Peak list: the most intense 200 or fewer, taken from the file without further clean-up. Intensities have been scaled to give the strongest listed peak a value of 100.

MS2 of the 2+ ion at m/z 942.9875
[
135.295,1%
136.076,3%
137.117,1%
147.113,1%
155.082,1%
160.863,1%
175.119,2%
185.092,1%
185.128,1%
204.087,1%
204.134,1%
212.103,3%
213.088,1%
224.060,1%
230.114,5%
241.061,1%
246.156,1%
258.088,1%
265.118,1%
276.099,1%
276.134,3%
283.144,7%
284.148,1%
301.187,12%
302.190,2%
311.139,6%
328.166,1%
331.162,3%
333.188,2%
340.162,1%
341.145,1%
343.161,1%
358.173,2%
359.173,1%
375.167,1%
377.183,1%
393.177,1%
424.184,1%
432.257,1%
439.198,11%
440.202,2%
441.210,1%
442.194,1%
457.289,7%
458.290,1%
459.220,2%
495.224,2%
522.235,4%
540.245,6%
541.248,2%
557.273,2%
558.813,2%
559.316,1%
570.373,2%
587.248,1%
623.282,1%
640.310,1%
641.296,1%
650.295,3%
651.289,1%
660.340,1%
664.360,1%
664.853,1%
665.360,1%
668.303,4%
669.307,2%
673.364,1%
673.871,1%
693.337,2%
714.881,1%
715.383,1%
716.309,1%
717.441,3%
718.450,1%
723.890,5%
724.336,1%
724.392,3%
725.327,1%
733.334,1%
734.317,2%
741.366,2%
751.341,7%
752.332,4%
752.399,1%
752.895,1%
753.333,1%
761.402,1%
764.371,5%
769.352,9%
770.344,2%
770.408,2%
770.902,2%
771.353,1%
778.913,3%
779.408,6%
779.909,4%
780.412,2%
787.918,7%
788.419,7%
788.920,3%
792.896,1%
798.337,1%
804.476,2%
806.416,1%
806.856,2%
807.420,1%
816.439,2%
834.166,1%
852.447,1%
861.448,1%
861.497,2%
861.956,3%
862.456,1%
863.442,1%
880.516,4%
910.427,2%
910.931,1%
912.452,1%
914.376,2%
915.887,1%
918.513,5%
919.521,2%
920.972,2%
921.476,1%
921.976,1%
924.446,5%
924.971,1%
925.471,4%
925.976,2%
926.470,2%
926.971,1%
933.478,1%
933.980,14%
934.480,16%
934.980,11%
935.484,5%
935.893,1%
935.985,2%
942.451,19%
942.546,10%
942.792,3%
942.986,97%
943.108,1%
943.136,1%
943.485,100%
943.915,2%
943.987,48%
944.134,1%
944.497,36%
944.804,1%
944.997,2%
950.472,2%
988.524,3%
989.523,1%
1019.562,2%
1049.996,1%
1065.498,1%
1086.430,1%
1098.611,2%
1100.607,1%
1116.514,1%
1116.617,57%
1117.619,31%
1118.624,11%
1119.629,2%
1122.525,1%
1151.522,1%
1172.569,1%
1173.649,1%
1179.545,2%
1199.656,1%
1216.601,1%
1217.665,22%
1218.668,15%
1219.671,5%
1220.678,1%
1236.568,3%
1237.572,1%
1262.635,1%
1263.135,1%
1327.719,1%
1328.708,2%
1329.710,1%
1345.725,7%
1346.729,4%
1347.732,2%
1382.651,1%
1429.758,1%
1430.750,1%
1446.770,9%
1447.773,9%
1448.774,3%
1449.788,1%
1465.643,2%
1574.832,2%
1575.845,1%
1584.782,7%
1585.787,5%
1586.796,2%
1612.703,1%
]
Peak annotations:
136.076  immonium Y
147.113  y1
155.082  internal PG
204.134  y2
212.103  internal QT-18
230.114  internal QT
276.134  internal FQ
283.144  a2
284.148  a2 13C
301.187  y3
302.190  y3 13C
311.139  b2
331.162  internal TQT
340.162  internal QTQ-18
358.173  internal QTQ
359.173  internal FQT-18
377.183  internal FQT
439.198  b3
440.202  b3 13C
457.289  y4
458.290  y4 13C
459.220  internal QTQT
522.235  b4-18
540.245  b4
541.248  b4 13C
558.813  y11^2
559.316  y11^2 13C
570.373  y5
640.310  a5
650.295  b5-18
664.360  y13-18^2
664.853  y13-17^2
665.360  y13-17^2 13C
668.303  b5
669.307  b5 13C
673.364  y13^2
673.871  y13^2 13C
714.881  y14-18^2
715.383  y14-18^2 13C
717.441  y6
718.450  y6 13C
723.890  y14^2
724.392  y14^2 13C
751.341  b6-18
752.332  b6-17
753.333  b6-17 13C
769.352  b6
778.913  y15-18^2
779.408  y15-17^2
779.909  y15-17^2 13C
780.412  y15-17^2 13C2
787.918  y15^2
788.419  y15^2 13C
788.920  y15^2 13C2
792.896  b14^2
804.476  y7
852.447  y16-18^2
861.448  y16^2
861.497  y8
861.956  y16^2 13C
862.456  y16^2 13C2
918.513  y9
919.521  y9 13C
933.980  prec-18^2
934.480  prec-18^2 13C
934.980  prec-18^2 13C2
935.484  prec-18^2 13C3
942.986  prec^2
943.485  prec^2 13C
943.987  prec^2 13C2
944.497  prec^2 13C3
1019.562  y10
1098.611  y11-18
1116.617  y11
1117.619  y11 13C
1118.624  y11 13C2
1119.629  y11 13C3
1199.656  y12-18
1217.665  y12
1218.668  y12 13C
1219.671  y12 13C2
1220.678  y12 13C3
1327.719  y13-18
1328.708  y13-17
1329.710  y13-17 13C
1345.725  y13
1346.729  y13 13C
1347.732  y13 13C2
1446.770  y14
1447.773  y14 13C
1448.774  y14 13C2
1449.788  y14 13C3
1574.832  y15
1575.845  y15 13C
1584.782  b14
1585.787  b14 13C
1586.796  b14 13C2
Proposed peptides:
1. YFQTQTPTGGSFIRPGK - 99%
PTMs: none
Molecular formula: C86H129N23O25
Precursor error: +4.0 ppm
Cleavages seen: 16 of 16
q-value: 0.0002
Organism: Drosophila melanogaster
Measured neutral mass: 1883.960 Da

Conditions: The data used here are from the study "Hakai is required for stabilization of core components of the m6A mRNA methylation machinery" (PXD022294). The sample was sourced from Drosophila melanogaster. Conditions of this sample: strain: S2R+; material: cells; silac mix: Hakai knockdown (heavy) vs lacZ control knockdown (light), forward. Digestion of the proteins employed trypsin. Peptides were fragmented with HCD and the spectra were recorded on Q Exactive Plus.